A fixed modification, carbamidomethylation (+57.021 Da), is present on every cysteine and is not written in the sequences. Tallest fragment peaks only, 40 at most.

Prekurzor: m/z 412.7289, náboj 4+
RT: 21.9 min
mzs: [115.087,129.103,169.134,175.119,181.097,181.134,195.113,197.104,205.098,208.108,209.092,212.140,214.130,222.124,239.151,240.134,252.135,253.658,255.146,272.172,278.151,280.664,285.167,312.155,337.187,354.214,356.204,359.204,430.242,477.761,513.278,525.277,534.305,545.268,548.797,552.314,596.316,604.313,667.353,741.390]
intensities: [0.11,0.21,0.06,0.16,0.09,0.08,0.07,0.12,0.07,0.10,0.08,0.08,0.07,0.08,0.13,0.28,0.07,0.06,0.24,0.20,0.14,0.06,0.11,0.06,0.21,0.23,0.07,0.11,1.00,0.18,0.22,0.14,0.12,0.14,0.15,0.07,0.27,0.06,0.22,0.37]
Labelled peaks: 430.242 = y4+ | 741.390 = y7+ | 240.134 = b2-NH3+ | 255.146 = y2-NH3+ | 354.214 = b3+ | 513.278 = y10++ | 337.187 = b3-NH3+ | 272.172 = y2+ | 477.761 = y9++ | 175.119 = y1+ | 548.797 = y11++ | 545.268 = y5+ | 239.151 = b2-H2O+ | 534.305 = b5-H2O+ | 285.167 = AGR internal | 359.204 = y3+ | 195.113 = PP internal | 356.204 = AAGR internal | 214.130 = GR internal | 552.314 = b5+ | 312.155 = PVD internal
Plausible peptides:
  KQPPTAAGRPVDASPR (confidence 99%)
Mods: none; Elemental formula: C70H118N24O22; Calculated monoisotopic mass: 1646.8853 Da; Precursor mass error: +0.8 ppm; Intensity explained: 67%; Bonds covered: 10 of 15; From protein: Cytoplasmic dynein 1 light intermediate chain 1 (DYNC1LI1, Q9Y6G9); Location: 385-400

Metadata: The sample comes from Homo sapiens. Which fragmentation method? HCD.